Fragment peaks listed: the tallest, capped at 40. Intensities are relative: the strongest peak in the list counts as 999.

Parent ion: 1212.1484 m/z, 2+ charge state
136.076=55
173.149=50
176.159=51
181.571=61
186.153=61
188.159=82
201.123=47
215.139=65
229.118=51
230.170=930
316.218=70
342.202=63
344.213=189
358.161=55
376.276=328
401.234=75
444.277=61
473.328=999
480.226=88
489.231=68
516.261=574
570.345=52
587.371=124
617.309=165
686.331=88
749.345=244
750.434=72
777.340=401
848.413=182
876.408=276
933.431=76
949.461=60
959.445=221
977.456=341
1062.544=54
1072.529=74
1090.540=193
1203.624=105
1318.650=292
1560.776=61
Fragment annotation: 136.076 Imm-Y, 201.123 internal VT, 215.139 internal TL, 229.118 internal LD, 230.170 whole tag, 316.218 a1, 342.202 internal LLD, 344.213 b1, 358.161 internal DLE, 376.276 y1, 401.234 b2, 473.328 y2, 516.261 b3, 570.345 y3-NH3, 587.371 y3, 617.309 b4, 749.345 a5, 750.434 y4, 777.340 b5, 848.413 a6, 876.408 b6, 949.461 a7, 959.445 b7-H2O, 977.456 b7, 1062.544 a8, 1072.529 b8-H2O, 1090.540 b8, 1203.624 b9, 1318.650 b10, 1560.776 b12
Candidates:
1. (tmt)-NGDTC(cam)VTLLDLELYNPK(tmt) - 0.99
Calculated monoisotopic mass: 2422.2820 Da
Bond coverage: 15 of 16
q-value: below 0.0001
Protein match: Prolow-density lipoprotein receptor-related protein 1 (Lrp1, Q91ZX7)
Precursor neutral mass: 2422.282 Da
Stretches of unproven order: L11-E12

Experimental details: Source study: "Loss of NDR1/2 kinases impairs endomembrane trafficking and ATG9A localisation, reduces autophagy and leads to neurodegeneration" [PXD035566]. Sample origin: Mus musculus. Experimental condition: strain: C57BL/6J background; material: hippocampus; time: postnatal day 20; extract: total proteome (phospho-enrichment flow-through), high-pH reversed-phase fraction; tmt mix: 5 control and 5 Ndr1/2 double knockout hippocampi; fraction: high-pH fraction 4. Proteins were proteolysed with trypsin. Fragmentation: HCD; instrument: Orbitrap Eclipse.